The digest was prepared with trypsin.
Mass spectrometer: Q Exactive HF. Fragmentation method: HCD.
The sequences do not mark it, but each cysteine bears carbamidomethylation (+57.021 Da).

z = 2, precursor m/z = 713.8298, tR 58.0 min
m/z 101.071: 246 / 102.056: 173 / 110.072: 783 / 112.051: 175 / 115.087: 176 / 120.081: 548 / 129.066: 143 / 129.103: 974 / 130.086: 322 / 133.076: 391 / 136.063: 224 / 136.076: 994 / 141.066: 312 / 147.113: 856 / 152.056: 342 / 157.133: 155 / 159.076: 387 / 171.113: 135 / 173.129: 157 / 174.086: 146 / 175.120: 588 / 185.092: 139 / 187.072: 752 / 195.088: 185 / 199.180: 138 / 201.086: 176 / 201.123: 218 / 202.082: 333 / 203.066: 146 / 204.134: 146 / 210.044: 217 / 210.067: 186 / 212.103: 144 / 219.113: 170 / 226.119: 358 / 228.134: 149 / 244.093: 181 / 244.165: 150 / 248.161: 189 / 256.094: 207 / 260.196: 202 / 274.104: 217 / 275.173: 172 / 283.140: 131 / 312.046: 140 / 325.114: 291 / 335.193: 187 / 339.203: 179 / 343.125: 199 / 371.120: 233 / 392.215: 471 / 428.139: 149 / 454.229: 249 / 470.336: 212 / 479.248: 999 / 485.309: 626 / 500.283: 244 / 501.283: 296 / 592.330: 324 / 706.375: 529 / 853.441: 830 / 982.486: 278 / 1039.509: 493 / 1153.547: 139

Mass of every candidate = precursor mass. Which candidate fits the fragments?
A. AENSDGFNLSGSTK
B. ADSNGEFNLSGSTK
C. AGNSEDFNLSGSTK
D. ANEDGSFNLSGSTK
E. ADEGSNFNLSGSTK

B, peptide ADSNGEFNLSGSTK. The b and y ions that match come to 9 for A, 13 for B, 9 for C, 8 for D and 9 for E.

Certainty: very strong, 99%
Matched peaks: {"147.113": "y1", "248.161": "y2", "335.193": "y3", "392.215": "y4", "479.248": "y5", "592.330": "y6", "706.375": "y7", "853.441": "y8", "982.486": "y9", "1039.509": "y10", "1153.547": "y11", "187.072": "b2", "274.104": "b3", "129.103": "y1-H2O", "130.086": "y1-NH3", "256.094": "b3-H2O", "371.120": "b4-NH3", "428.139": "b5-NH3", "159.076": "a2", "173.129": "int LS-CO", "174.086": "int SN-CO", "201.123": "int LS", "202.082": "int SN", "203.066": "int DS", "228.134": "int NL", "102.056": "E immonium", "120.081": "F immonium"}